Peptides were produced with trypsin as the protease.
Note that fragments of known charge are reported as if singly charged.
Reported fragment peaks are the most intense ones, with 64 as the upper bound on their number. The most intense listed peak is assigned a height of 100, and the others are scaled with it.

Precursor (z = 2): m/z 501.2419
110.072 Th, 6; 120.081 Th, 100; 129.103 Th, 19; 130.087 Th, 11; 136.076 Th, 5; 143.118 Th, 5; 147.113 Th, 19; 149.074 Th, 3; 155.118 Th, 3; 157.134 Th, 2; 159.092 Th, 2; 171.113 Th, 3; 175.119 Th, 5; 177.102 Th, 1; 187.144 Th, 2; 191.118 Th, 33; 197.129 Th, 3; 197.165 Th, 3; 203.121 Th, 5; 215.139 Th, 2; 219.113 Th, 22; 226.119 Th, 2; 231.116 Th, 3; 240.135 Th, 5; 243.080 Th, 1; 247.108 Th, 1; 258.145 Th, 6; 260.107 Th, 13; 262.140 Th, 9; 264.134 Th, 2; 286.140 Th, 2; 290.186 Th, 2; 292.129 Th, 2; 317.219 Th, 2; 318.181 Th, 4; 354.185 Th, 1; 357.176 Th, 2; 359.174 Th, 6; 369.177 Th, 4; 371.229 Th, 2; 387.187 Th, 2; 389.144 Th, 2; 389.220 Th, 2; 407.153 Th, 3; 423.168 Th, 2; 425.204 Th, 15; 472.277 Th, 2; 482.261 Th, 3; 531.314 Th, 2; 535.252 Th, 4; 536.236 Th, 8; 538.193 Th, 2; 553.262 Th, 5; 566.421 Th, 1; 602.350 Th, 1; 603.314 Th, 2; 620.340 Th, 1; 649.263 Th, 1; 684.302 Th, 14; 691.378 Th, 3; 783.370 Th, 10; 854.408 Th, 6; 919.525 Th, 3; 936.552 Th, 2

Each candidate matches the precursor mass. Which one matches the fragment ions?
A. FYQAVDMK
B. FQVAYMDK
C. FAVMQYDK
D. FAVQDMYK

FAVMQYDK (C).

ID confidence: 0.99
What each peak is: y1 = 147.113, y2 = 262.140, y3 = 425.204, y4 = 553.262, y5 = 684.302, y6 = 783.370, y7 = 854.408, b2 = 219.113, b3 = 318.181, y1-18 = 129.103, y1-17 = 130.087, y4-18 = 535.252, y4-17 = 536.236, a2 = 191.118, a3 = 290.186, internal-AV-28 = 143.118, internal-AV = 171.113, internal-VM-28 = 203.121, internal-VM = 231.116, internal-MQ = 260.107, internal-QY-28 = 264.134, internal-QY = 292.129, internal-VMQ = 359.174, internal-MQY = 423.168, internal-MQYD = 538.193, imm. F = 120.081, imm. Y = 136.076